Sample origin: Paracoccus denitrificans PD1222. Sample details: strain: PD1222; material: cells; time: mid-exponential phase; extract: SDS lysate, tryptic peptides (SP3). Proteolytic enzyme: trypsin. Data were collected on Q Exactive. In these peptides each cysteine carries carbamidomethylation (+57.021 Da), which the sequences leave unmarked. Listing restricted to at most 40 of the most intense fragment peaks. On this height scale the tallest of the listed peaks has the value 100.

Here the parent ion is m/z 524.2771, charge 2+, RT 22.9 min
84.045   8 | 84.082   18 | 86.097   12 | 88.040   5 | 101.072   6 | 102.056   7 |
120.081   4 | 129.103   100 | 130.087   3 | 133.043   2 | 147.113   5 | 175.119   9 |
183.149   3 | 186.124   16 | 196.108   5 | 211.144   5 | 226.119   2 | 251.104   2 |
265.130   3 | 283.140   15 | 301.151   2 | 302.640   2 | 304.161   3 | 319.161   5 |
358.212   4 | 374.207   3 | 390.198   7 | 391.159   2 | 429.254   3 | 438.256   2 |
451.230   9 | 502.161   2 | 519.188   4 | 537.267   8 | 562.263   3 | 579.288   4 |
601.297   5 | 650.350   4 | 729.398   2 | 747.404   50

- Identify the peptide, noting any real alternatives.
  * DGKPLFAGDK 99%

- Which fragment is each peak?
  imm K-NH3 84.08
imm L/I 86.10
a1+ 88.04
imm F 120.08
y1-H2O+ 129.10
y1-NH3+ 130.09
y1+ 147.11
b3-H2O+ 283.14
b3+ 301.15
y3+ 319.16
int(PLF) 358.21
y7++ 374.21
y4+ 390.20
int(FAGD) 391.16
y8++ 438.26
b9++ 451.23
y5+ 537.27
int(PLFAGD) 601.30
y6+ 650.35
b7+ 729.40
y7+ 747.40

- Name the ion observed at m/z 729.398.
  The peak at m/z 729.398 is assigned to b7+, which represents the first 7 residues (DGKPLFA), charge 1+.

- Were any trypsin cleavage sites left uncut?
  Zero.

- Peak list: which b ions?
  b3, b7 and b9.